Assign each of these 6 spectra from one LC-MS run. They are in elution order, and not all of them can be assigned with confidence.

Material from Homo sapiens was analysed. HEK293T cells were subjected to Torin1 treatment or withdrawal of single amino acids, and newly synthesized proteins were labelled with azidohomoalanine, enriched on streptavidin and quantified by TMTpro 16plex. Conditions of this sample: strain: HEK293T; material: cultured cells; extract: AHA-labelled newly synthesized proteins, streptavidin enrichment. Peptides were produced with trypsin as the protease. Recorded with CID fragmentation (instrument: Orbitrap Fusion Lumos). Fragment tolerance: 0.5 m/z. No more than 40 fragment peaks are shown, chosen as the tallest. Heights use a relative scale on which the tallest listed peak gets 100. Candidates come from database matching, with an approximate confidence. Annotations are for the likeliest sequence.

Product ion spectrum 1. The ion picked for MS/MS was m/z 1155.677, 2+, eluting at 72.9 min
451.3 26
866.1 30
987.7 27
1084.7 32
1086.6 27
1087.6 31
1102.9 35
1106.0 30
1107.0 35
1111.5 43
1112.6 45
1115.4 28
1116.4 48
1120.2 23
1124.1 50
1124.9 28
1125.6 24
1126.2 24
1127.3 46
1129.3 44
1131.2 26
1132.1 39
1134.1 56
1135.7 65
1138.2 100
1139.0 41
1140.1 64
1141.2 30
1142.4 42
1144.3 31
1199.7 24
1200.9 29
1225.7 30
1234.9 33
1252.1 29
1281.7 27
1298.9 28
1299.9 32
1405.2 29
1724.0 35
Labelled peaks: {"451.3": "y1 +K(tmtpro)", "1111.5": "y7", "987.7": "b6", "1086.6": "b7 +V", "1199.7": "b8 +L"}
Potential peptides:
1) (tmtpro)-AILEQQVLSEELTTK(tmtpro) (prob. 0.90)
Chemical formula: C90[13C]14H178N20[15N]4O33
Calculated mass: 2309.3339 Da
Measured neutral mass: 2309.339 Da

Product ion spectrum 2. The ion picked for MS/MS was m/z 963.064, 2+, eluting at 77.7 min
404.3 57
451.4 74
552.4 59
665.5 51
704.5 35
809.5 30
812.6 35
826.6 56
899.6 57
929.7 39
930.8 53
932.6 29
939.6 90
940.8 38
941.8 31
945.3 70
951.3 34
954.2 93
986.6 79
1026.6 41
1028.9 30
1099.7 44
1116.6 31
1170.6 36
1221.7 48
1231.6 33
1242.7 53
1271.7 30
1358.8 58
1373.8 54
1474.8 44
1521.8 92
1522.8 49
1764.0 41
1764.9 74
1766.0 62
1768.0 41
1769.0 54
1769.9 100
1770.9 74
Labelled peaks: {"451.4": "y1 +K(tmtpro)", "552.4": "y2 +T", "665.5": "y3 +L", "812.6": "y4 +F", "899.6": "y5 +S", "986.6": "y6 +S", "1099.7": "y7 +L", "1170.6": "y8 +A", "1271.7": "y9 +T", "1358.8": "y10 +S", "1521.8": "y11 +Y", "404.3": "b1 +(tmtpro)-V", "826.6": "b5", "939.6": "b6 +L", "1026.6": "b7 +S", "1373.8": "b10 +SFL", "1474.8": "b11 +T", "1242.7": "b9-H2O", "954.2": "precursor-H2O²⁺", "1522.8": "y11 13C"}
Potential peptides:
1) (tmtpro)-VYSTALSSFLTK(tmtpro) (prob. 0.99)
Chemical formula: C77[13C]14H147N15[15N]4O25
Calculated mass: 1924.1167 Da
Measured neutral mass: 1924.113 Da

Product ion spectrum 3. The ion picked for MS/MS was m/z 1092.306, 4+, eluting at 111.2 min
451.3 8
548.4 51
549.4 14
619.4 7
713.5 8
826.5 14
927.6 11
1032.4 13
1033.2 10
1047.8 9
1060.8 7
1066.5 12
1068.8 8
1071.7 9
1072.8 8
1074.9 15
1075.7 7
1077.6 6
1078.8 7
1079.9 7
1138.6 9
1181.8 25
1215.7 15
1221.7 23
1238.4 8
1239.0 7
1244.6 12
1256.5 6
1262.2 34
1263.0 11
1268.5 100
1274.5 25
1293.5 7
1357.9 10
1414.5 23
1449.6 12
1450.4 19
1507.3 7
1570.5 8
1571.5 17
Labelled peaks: {"451.3": "y1 +K(tmtpro)", "548.4": "y2 +P", "619.4": "y3 +A", "1071.7": "b7", "1449.6": "b24²⁺", "1570.5": "b27²⁺ +NGA", "1138.6": "y8-H2O", "1066.5": "y18-H2O²⁺", "826.5": "b5-NH3", "549.4": "y2 13C"}
Potential peptides:
1) (tmtpro)-AQPLEDLASFQELSQTPGHTEELANGAADSFTSAPK(tmtpro) (prob. 0.60)
Measured neutral mass: 4365.195 Da

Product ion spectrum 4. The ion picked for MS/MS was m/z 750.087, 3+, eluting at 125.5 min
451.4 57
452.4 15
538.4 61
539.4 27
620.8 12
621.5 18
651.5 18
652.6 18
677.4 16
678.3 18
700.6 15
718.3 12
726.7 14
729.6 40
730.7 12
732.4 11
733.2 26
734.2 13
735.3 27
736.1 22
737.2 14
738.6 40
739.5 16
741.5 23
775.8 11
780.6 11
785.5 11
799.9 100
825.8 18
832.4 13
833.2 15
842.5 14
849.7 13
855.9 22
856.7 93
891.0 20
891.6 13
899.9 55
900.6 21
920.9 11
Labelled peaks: {"451.4": "y1 +K(tmtpro)", "538.4": "y2 +S", "651.5": "y3 +L", "780.6": "y4 +E", "700.6": "y9²⁺", "620.8": "b7²⁺", "677.4": "b8²⁺ +L", "899.9": "b12²⁺"}
Potential peptides:
1) (tmtpro)-FHFIDIYLDELSK(tmtpro) (prob. 0.99)
Chemical formula: C95[13C]14H164N18[15N]4O28
Calculated mass: 2247.2437 Da
Measured neutral mass: 2247.239 Da

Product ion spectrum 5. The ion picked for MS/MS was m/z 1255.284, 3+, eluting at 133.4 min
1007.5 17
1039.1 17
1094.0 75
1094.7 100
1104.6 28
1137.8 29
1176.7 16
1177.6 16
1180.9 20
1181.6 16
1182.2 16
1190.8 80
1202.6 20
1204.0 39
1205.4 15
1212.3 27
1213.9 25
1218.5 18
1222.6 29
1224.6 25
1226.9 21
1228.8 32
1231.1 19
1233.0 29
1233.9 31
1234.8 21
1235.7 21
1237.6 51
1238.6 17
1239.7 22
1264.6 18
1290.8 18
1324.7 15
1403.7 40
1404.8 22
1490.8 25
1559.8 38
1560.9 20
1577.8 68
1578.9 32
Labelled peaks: {"1007.5": "y8", "1177.6": "y10 +GL", "1264.6": "y11 +S", "1094.0": "y19²⁺", "1137.8": "y20²⁺ +S", "1237.6": "y22²⁺ +IS", "1104.6": "b7", "1290.8": "b8 +W", "1403.7": "b9 +I", "1490.8": "b10 +S", "1577.8": "b11 +S", "1559.8": "b11-H2O", "1404.8": "b9 13C", "1560.9": "b11-H2O 13C", "1578.9": "b11 13C"}
Potential peptides:
1) (tmtpro)-AQQTELEWISSPPNGWEEISGLDENYTPIR (prob. 0.90)
Chemical formula: C161[13C]7H252N40[15N]2O56
Calculated mass: 3762.8338 Da
Measured neutral mass: 3762.830 Da

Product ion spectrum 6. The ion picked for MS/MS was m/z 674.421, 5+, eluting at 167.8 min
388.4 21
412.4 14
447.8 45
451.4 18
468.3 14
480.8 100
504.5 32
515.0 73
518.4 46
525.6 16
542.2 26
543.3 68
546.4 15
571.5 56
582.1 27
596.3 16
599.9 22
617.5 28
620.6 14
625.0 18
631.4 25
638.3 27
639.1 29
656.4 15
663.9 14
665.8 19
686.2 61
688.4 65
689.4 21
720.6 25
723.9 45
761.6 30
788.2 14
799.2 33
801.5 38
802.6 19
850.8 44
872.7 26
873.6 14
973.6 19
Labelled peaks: {"468.3": "y4", "631.4": "y5 +Y", "688.4": "y6 +G", "801.5": "y7 +I", "872.7": "y8 +A", "973.6": "y9 +T", "788.2": "y16³⁺", "596.3": "b3 +(tmtpro)-GAY", "720.6": "b8²⁺", "686.2": "b11³⁺ +IAK(tmtpro)", "723.9": "b12³⁺ +L", "451.4": "y4-NH3", "689.4": "y6 13C", "802.6": "y7 13C", "873.6": "y8 13C"}
Potential peptides:
1) (tmtpro)-GAYLNALK(tmtpro)IAK(tmtpro)LLLTAIGYGHVR (prob. 0.99)
Chemical formula: C139[13C]21H266N34[15N]6O37
Calculated mass: 3367.0689 Da
Measured neutral mass: 3367.069 Da